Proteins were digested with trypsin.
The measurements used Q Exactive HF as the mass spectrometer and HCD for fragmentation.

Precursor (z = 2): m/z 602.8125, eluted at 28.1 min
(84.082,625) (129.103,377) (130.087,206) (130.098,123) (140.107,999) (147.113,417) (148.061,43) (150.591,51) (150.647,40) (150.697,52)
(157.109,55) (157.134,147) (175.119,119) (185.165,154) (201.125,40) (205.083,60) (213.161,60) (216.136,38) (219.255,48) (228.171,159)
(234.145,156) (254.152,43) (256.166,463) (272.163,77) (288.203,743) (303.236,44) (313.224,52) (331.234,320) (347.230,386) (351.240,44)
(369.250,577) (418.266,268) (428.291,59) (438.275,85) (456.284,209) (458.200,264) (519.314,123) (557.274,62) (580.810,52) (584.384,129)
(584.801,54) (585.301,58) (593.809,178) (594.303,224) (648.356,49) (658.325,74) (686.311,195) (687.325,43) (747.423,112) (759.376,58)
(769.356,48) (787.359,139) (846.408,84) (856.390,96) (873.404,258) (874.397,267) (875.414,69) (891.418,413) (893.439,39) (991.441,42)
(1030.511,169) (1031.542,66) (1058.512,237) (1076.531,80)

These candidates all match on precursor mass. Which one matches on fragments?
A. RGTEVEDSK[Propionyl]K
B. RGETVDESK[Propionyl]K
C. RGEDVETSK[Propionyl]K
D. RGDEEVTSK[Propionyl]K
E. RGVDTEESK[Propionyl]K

RGEDVETSK[Propionyl]K, listed as C.

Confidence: probable
Assignments:
y1	147.113
y2	331.234
y3	418.266
y4	519.314
y5	648.356
y6	747.423
b4	458.200
b5	557.274
b6	686.311
b7	787.359
b8	874.397
b9	1058.512
y1-H2O	129.103
y1-NH3	130.087
y2-H2O	313.224
y9-H2O	1030.511
b7-H2O	769.356
prec-H2O²⁺	593.809
prec-NH3²⁺	594.303
immonium K-NH3	84.082